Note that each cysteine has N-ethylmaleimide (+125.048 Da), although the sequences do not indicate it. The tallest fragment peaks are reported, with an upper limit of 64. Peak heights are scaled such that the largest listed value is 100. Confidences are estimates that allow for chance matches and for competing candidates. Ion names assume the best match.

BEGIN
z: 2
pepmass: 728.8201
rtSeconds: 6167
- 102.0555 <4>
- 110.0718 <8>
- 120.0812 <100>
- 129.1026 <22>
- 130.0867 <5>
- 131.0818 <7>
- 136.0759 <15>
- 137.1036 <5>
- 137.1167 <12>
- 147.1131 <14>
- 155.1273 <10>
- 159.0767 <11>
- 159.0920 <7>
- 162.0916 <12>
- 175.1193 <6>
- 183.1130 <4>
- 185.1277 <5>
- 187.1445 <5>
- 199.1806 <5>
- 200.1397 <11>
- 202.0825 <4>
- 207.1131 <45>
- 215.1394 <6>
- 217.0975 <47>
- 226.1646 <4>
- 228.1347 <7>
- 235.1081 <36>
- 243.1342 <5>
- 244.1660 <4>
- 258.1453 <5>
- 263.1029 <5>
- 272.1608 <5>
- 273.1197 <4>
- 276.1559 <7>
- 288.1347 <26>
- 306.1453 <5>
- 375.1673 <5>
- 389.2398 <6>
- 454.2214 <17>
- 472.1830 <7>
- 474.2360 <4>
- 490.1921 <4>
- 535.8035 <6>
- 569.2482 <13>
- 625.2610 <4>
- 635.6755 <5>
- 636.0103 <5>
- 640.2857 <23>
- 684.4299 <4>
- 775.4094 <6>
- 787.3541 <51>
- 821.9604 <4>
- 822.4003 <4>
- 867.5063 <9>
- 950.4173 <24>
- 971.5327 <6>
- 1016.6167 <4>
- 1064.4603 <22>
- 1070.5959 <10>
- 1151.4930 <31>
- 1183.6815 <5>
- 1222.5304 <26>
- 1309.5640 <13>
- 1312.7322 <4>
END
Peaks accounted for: 155.1273: y1 +K(+8.01); 226.1646: y2 +A; 454.2214: y3 +C; 569.2482: y4 +D; 640.2857: y5 +A; 787.3541: y6 +F; 950.4173: y7 +Y; 1064.4603: y8 +N; 1151.4930: y9 +S; 1222.5304: y10 +A; 1309.5640: y11 +S; 235.1081: b2 +FS; 306.1453: b3 +A; 137.1167: y1-18; 217.0975: b2-18; 288.1347: b3-18; 375.1673: b4-18; 490.1921: b5-17; 207.1131: a2; 131.0818: internal-SA-28; 159.0767: internal-SA; 202.0825: internal-SN; 273.1197: internal-ASN; 120.0812: F immonium; 136.0759: Y immonium
Possible sequences:
#1 FSASNYFADCAK(+8.01) (0.99)
Mass error: +2.5 ppm
Share of listed intensity explained: 69%
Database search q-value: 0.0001
Taxon: Drosophila melanogaster
Neutral mass: 1455.626 Da
Stretches of unproven order: none

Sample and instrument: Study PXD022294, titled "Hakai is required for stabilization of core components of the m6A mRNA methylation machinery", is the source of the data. Taxonomy: Drosophila melanogaster. Sample conditions: strain: S2R+; material: cells; silac mix: Hakai knockdown (heavy) vs lacZ control knockdown (light), forward. The proteins had been digested by trypsin. Acquired on Q Exactive Plus with HCD.